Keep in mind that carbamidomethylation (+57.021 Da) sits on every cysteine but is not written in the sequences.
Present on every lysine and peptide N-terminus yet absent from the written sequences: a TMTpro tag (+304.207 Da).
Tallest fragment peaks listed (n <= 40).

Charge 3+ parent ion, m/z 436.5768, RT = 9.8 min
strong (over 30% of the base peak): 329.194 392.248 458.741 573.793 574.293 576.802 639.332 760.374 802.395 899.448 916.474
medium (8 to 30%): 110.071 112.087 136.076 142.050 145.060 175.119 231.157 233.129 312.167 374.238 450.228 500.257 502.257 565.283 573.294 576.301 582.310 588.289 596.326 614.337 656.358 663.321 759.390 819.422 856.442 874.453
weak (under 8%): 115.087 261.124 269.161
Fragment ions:
R-NH3 immonium 112.087
Y immonium 136.076
y1 175.119
internal PY-CO 233.129
internal PY 261.124
y3-NH3 312.167
y3 329.194
b1 392.248
y9-NH3++ 450.228
y9++ 458.741
y6-NH3 582.310
internal PYGGGR 588.289
y7-NH3 639.332
y7 656.358
y8-NH3 802.395
y8 819.422
y9-NH3 899.448
y9 916.474
Best match: SPYGGGRPGR (0.99)
PTMs: only the fixed ones | Mass error: +1.4 ppm | Matched intensity: 61% | Backbone bonds with an ion: 5 of 9 | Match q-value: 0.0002 | From protein: Small ribosomal subunit protein uS4 (RPS9, P46781) | Location: 163-172 | Organism: Homo sapiens | Observed mass: 1306.709 Da | Residues whose order the peaks leave open: G4-R7, P8-G9

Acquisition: The sample was sourced from Homo sapiens. Experimental condition: material: cells. Digest: trypsin. Peptide fragmentation: HCD.